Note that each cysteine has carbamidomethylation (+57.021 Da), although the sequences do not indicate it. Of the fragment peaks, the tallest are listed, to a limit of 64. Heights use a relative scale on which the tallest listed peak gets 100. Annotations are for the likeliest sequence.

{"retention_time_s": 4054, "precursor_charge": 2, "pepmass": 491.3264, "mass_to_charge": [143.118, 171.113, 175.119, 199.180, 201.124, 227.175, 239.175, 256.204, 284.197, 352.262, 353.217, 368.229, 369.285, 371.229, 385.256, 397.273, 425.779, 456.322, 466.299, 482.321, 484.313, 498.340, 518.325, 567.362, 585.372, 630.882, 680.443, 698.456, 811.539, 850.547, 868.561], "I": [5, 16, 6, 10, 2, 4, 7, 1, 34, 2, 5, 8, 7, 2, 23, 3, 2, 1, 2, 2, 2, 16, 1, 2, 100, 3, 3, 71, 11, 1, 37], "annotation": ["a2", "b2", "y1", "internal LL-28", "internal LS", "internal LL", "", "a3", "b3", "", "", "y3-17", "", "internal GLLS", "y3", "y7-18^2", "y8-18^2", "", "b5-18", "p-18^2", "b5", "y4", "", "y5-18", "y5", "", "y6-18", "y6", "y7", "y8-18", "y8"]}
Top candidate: LGLLSLPLR, probability 99%
PTMs: none
Molecular formula: C46H84N12O11
Intensity explained: 93%
Backbone bonds with an ion: 7 of 8
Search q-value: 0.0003
Measured neutral mass: 980.638 Da
Cleavage: one end was not made by the enzyme
Order taken from the database: P7-L8

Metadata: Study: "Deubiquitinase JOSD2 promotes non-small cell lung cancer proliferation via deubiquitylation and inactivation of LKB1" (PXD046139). The specimen is from Homo sapiens. The sample: material: cell lysate affinity pull-down. Proteins were cut into peptides with trypsin. Acquisition details: instrument Q Exactive Plus, fragmentation HCD.